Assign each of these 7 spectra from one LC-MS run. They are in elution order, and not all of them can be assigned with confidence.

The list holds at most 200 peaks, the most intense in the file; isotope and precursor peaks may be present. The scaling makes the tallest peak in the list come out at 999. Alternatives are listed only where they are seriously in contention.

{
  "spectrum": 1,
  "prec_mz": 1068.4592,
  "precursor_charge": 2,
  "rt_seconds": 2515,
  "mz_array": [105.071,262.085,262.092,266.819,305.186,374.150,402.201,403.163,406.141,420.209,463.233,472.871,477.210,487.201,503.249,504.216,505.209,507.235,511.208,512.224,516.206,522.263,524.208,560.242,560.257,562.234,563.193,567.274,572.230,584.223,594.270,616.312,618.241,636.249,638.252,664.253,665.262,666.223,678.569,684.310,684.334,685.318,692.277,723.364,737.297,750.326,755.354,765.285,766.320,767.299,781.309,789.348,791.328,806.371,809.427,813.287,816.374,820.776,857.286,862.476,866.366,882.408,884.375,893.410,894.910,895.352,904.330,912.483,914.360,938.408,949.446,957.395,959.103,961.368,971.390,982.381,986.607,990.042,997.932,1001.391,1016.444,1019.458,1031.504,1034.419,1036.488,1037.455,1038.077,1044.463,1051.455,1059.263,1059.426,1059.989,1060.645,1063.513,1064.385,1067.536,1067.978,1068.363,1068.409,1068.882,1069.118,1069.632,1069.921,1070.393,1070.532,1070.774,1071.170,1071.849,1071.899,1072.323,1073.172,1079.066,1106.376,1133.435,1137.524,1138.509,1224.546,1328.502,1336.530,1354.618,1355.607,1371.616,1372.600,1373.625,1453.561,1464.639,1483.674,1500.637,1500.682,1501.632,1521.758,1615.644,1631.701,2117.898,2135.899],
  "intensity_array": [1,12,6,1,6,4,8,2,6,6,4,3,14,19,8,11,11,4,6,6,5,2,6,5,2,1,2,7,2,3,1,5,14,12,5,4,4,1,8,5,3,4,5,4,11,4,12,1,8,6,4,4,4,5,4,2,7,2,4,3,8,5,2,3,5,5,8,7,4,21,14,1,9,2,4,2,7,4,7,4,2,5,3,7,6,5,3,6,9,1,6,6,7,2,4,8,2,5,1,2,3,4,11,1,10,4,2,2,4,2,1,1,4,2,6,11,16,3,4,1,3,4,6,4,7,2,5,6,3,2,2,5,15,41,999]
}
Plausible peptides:
  SC(pam)SGVMEFSTSGHAYTDTGK (prob. 0.90)
Calculated monoisotopic mass: 2134.8936 Da; Explained intensity: 71%; Bonds covered: 14 of 19; Observed mass: 2134.904 Da
Peak annotations:
262.085 → b2+
305.186 → y3+
402.201 → y4-H2O+
406.141 → b4+
420.209 → y4+
477.210 → a5+
487.201 → b5-H2O+
503.249 → y5-H2O+
505.209 → b5+
560.257 → y11-H2O++
618.241 → b6-H2O+
636.249 → b6+
684.310 → y6+
685.318 → y6+ 13C
737.297 → a7+
755.354 → y7+
765.285 → b7+
949.446 → y9+
1019.458 → y10-NH3+
1036.488 → y10+
1137.524 → y11+
1224.546 → y12+
1371.616 → y13+
1500.682 → y14+
1615.644 → b15+
1631.701 → y15+
2135.899 → prec+

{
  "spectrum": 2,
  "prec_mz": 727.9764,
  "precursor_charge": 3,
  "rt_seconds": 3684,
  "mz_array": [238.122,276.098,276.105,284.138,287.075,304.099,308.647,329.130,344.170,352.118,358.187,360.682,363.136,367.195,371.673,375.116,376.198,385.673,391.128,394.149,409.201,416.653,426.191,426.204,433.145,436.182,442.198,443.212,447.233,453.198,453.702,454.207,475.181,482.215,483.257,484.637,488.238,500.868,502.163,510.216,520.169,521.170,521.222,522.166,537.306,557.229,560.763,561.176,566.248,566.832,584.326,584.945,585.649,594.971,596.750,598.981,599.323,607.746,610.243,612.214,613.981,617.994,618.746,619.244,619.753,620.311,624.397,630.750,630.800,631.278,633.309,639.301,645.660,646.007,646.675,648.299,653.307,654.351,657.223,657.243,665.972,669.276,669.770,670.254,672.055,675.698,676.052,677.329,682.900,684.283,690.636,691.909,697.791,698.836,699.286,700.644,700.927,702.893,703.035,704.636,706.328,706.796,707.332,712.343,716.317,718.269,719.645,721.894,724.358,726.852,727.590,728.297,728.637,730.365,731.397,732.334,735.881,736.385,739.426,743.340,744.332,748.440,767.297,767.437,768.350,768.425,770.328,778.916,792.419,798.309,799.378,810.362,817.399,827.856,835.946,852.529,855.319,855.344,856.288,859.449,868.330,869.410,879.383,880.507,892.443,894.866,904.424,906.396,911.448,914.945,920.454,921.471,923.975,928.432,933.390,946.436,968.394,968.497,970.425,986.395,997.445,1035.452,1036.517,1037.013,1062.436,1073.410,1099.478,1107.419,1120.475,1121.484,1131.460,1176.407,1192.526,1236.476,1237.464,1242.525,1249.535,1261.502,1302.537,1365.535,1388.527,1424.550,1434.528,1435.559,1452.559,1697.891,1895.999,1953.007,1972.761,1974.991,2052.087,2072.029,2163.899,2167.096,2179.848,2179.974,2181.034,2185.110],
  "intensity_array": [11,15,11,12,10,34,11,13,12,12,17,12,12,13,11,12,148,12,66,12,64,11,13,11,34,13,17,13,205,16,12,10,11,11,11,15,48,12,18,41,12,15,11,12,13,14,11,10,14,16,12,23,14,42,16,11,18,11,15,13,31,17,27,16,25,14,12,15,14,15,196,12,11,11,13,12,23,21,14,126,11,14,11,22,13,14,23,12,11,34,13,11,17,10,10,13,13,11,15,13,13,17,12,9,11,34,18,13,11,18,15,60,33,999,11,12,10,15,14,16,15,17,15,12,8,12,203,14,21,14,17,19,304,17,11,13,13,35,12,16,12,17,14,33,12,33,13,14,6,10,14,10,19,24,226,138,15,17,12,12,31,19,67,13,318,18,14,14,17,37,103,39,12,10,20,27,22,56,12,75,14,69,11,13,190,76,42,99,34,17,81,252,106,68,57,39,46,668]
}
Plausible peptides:
  ADHWM(ox)LYEC(pam)ESPWAGGSR (prob. 0.99)
Calculated monoisotopic mass: 2180.9044 Da; Explained intensity: 47%; Bonds covered: 11 of 17; Observed mass: 2180.907 Da
Peak annotations:
284.138 → int(PW)
304.099 → int(EC(pam))
308.647 → y6-NH3++
329.130 → b5++
358.187 → y4-H2O+
376.198 → y4+
385.673 → b6++
391.128 → int(C(pam)ES)
409.201 → y8++
447.233 → y5+
482.215 → a4+
510.216 → b4+
520.169 → int(EC(pam)ES)
618.746 → b9++
619.244 → b9++ 13C
633.309 → y6+
657.243 → b5+
697.791 → y12-H2O++
706.328 → b6-CH4SO+
706.796 → y12++
712.343 → y7-H2O+
730.365 → y7+
770.328 → b6+
799.378 → y8-H2O+
817.399 → y8+
827.856 → y14-H2O++
894.866 → b14-H2O++
928.432 → y9-H2O+
933.390 → b7+
946.436 → y9+
1062.436 → b8+
1120.475 → y10+
1236.476 → b9+
1249.535 → y11+
1365.535 → b10+
1434.528 → b11-H2O+
1452.559 → b11+

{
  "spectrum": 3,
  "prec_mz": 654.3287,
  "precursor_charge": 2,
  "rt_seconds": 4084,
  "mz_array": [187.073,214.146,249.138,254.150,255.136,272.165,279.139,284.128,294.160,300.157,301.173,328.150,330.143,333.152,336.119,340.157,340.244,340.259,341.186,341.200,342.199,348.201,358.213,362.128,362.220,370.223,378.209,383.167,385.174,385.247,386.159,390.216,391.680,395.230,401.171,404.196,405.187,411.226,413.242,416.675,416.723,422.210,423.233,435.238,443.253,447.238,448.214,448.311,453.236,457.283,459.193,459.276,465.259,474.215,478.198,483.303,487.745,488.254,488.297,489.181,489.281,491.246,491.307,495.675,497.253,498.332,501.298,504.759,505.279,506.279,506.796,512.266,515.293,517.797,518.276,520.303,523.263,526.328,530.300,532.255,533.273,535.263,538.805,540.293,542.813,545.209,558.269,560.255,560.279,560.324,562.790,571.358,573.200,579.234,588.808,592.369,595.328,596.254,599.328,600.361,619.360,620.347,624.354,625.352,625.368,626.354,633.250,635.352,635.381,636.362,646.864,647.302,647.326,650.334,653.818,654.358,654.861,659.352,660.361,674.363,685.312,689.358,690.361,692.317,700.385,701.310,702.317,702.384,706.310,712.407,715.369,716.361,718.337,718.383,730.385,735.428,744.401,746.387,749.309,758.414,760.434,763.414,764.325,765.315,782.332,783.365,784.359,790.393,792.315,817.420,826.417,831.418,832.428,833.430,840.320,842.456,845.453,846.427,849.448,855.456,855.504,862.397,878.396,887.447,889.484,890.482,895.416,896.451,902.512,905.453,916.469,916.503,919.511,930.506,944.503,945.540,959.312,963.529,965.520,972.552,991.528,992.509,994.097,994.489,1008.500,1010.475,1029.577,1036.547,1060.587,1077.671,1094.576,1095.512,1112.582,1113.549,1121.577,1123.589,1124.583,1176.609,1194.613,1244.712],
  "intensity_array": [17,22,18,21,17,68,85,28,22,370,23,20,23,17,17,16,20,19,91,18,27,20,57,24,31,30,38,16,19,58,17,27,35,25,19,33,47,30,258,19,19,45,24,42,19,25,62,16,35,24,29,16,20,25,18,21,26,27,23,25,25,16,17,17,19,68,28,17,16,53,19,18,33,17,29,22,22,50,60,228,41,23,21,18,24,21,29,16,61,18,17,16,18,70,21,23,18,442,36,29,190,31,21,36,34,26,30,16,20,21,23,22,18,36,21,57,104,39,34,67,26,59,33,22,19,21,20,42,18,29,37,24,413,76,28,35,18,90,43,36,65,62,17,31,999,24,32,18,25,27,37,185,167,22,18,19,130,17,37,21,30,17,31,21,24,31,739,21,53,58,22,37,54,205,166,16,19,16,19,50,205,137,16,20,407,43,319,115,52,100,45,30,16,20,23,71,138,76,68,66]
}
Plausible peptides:
  DALLLWC(pam)QM(ox)K (prob. 0.99)
Calculated monoisotopic mass: 1306.6414 Da; Explained intensity: 45%; Bonds covered: 6 of 9; Observed mass: 1306.643 Da
Peak annotations:
187.073 → b2+
272.165 → a3+
300.157 → b3+
340.259 → int(LLL)
358.213 → y3-CH4SO+
385.247 → a4+
395.230 → b4-H2O+
404.196 → y3-H2O+
405.187 → y3-NH3+
413.242 → b4+
422.210 → y3+
448.214 → y6++
474.215 → int(LWC(pam))
498.332 → a5+
504.759 → y7++
526.328 → b5+
532.255 → y4-CH4SO+
579.234 → y4-NH3+
596.254 → y4+
712.407 → b6+
718.337 → y5-CH4SO+
765.315 → y5-NH3+
782.332 → y5+
831.418 → y6-CH4SO+
832.428 → y6-CH4SO+ 13C
833.430 → y6-CH4SO+ 13C2
878.396 → y6-NH3+
895.416 → y6+
944.503 → y7-CH4SO+
1008.500 → y7+
1121.577 → y8+

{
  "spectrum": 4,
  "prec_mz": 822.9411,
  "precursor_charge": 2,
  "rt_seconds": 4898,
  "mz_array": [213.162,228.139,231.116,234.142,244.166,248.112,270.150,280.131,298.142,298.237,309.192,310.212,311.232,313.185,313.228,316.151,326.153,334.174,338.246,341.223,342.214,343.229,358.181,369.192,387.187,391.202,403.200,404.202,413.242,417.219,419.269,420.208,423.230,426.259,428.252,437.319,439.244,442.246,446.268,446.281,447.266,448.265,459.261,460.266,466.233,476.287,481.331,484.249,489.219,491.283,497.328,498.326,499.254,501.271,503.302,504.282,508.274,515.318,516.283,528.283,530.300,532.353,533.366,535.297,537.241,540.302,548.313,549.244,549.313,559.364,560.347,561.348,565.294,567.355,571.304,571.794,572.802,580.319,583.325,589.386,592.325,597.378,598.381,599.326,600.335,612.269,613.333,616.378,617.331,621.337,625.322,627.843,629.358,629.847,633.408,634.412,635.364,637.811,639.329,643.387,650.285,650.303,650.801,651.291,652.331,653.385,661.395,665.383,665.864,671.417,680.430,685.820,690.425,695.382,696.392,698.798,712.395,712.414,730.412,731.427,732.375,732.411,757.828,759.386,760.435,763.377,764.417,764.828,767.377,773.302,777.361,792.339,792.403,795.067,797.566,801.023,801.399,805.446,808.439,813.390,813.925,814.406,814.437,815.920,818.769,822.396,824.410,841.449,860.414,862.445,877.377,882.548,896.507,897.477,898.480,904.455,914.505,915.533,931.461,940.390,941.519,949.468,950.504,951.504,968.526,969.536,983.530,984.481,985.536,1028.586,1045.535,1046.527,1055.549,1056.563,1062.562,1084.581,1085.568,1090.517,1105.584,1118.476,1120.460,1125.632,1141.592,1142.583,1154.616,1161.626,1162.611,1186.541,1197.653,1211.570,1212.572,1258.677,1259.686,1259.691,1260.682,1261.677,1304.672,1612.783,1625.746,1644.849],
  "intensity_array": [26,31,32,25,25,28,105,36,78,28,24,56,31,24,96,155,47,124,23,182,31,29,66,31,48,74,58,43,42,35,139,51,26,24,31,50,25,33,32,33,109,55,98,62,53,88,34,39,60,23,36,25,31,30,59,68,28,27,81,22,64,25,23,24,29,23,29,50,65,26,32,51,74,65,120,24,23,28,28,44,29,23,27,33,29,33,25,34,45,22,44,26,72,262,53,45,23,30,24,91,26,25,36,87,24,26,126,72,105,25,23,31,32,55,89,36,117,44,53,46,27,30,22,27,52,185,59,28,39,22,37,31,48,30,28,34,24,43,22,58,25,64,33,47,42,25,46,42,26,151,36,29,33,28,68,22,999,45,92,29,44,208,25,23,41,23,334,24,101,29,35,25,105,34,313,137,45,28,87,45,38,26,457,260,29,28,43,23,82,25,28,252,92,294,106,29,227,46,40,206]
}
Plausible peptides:
  ESVAPVLSVLTEC(pam)AR (prob. 0.99)
Calculated monoisotopic mass: 1643.8553 Da; Explained intensity: 19%; Bonds covered: 10 of 14; Observed mass: 1643.868 Da
Peak annotations:
298.142 → b3-H2O+
310.212 → int(PVL)
316.151 → b3+
387.187 → b4+
420.208 → y3+
466.233 → b5-H2O+
549.244 → y4+
565.294 → b6-H2O+
621.337 → y11-NH3++
629.847 → y11++
650.285 → y5+
696.392 → b7+
763.377 → y6+
813.925 → prec-H2O++
862.445 → y7+
931.461 → y8-H2O+
949.468 → y8+
1045.535 → y9-NH3+
1062.562 → y9+
1161.626 → y10+
1258.677 → y11+
1259.686 → y11+ 13C
1260.682 → y11+ 13C2
1261.677 → y11+ 13C3

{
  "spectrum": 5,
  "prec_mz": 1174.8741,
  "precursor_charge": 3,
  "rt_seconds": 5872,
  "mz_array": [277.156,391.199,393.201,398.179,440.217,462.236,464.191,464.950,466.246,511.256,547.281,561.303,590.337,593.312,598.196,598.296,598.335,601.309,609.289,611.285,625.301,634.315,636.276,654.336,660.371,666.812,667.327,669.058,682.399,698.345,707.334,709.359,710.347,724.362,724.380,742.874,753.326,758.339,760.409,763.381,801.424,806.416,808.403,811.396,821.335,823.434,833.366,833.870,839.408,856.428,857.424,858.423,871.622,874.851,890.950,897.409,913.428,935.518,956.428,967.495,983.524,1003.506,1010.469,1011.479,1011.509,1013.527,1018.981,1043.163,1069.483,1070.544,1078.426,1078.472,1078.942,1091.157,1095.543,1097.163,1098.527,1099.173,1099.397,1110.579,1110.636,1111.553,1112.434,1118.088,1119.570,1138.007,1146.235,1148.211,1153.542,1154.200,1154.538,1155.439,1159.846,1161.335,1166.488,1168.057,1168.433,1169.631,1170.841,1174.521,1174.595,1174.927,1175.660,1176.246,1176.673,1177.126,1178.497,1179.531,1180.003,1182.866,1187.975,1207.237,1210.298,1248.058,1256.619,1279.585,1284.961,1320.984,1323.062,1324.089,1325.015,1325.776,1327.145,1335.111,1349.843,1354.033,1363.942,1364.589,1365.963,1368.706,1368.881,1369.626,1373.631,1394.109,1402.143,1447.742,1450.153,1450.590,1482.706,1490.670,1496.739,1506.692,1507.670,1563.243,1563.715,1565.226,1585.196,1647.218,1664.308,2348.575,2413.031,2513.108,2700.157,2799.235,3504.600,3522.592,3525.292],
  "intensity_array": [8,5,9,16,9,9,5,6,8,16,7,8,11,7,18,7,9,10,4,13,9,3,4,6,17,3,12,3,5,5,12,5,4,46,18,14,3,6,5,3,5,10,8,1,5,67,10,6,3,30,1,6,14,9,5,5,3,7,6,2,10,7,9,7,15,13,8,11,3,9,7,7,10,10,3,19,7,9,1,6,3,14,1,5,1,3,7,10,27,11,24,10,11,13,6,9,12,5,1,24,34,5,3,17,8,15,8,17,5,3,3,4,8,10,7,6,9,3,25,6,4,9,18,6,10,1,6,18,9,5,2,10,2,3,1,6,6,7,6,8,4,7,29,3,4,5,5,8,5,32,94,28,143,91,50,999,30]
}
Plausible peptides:
  YAYLNVVGMVGSIDNDFC(pam)GTDM(ox)TIGTDSALHR (prob. 0.60)
Observed mass: 3521.600 Da
Peak annotations:
391.199 → y7-H2O++
462.236 → int(AYLN)
511.256 → b4+
625.301 → b5+
666.812 → y12++
707.334 → b6-NH3+
724.362 → b6+
806.416 → b7-NH3+
823.434 → b7+
839.408 → y8-NH3+
856.428 → y8+
857.424 → y8+ 13C
897.409 → y16-H2O++
1011.509 → b9+
1070.544 → y10+
1110.579 → b10+
1153.542 → prec-CH4SO+++
1178.497 → y21++
1248.058 → y23-NH3++
1482.706 → b14+
1490.670 → y14+
1506.692 → y28++
1563.243 → y29++
2413.031 → y22+
2700.157 → y25+
2799.235 → y26+
3522.592 → prec+

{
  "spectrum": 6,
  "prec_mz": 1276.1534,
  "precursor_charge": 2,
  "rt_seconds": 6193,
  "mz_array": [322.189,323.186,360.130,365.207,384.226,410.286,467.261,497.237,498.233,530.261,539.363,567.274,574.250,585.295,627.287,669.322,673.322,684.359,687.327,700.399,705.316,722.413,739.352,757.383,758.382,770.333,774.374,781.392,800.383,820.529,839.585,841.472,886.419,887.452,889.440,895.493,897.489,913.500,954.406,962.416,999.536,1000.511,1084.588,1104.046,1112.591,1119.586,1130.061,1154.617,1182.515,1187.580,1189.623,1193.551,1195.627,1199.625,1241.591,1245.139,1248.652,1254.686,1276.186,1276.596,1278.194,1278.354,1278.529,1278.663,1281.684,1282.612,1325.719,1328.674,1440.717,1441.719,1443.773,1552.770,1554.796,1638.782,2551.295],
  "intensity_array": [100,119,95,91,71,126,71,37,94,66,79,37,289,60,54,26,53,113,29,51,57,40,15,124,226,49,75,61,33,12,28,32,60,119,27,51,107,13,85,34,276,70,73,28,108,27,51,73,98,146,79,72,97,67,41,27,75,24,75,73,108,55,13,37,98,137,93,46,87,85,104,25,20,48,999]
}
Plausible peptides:
  IEMAELAQILPTEENFLLC(pam)FR (prob. 0.90)
Calculated monoisotopic mass: 2550.2862 Da; Explained intensity: 19%; Bonds covered: 9 of 20; Observed mass: 2550.292 Da
Peak annotations:
322.189 → y2+
574.250 → b5+
669.322 → b6-H2O+
687.327 → b6+
722.413 → y5+
758.382 → b7+
886.419 → b8+
999.536 → b9+
1112.591 → b10+
1241.591 → y9+
1552.770 → y12+

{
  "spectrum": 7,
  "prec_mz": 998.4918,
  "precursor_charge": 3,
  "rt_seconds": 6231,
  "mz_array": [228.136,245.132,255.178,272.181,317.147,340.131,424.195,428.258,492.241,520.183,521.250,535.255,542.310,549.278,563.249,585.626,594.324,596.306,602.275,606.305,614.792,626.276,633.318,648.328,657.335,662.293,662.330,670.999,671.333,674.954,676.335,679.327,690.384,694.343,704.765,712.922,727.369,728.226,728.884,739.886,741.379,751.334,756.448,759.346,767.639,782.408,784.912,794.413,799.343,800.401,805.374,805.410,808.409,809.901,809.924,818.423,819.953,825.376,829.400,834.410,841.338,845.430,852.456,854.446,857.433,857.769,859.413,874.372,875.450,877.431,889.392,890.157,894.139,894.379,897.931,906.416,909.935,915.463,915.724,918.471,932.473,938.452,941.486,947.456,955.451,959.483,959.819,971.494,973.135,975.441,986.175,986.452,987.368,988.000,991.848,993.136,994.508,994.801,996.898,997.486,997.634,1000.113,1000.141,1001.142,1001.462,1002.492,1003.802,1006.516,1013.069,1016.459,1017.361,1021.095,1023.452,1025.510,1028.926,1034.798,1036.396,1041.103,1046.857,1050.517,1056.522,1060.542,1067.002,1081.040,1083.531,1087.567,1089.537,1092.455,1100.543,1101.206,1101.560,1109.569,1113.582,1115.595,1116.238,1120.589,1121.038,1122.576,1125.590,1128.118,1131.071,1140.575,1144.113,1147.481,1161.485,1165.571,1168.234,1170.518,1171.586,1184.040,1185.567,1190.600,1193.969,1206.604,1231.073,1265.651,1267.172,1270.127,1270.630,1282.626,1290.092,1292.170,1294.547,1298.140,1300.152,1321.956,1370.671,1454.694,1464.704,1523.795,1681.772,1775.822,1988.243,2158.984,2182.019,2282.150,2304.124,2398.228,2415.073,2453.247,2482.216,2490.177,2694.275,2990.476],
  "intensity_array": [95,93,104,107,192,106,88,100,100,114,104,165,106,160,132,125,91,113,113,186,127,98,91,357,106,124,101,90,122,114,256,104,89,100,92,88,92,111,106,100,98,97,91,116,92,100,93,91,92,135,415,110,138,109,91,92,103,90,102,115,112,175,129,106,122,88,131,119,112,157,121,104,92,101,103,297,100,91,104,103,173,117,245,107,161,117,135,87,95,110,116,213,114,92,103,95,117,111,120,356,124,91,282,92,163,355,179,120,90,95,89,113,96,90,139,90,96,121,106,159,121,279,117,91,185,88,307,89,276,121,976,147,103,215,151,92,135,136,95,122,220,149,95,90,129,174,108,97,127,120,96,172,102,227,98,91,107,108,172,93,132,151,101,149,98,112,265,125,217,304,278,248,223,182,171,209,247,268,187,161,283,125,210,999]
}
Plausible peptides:
  SNVDFLETPELTSTM(ox)LVPASWWILNN (prob. 0.90)
Calculated monoisotopic mass: 2992.4528 Da; Explained intensity: 10%; Bonds covered: 8 of 25; Observed mass: 2992.454 Da
Peak annotations:
535.255 → a5+
563.249 → b5+
676.335 → b6+
805.374 → b7+
845.430 → y6+
889.392 → b8-NH3+
906.416 → b8+
932.473 → y7+
986.452 → b9-NH3+
1083.531 → y9-NH3+
1100.543 → y9+
1681.772 → b15+

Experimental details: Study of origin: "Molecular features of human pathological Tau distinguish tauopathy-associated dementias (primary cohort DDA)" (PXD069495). Sampled organism(s): Homo sapiens. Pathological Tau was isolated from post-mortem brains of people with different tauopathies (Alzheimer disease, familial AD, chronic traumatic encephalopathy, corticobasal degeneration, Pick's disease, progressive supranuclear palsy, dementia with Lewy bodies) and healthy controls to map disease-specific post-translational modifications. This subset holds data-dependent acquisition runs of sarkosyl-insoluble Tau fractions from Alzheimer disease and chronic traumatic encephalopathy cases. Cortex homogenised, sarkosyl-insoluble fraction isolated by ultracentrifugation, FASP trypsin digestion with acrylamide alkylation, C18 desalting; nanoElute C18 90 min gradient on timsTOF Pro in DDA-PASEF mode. Digestion: trypsin. Acquisition instrument: timsTOF Pro.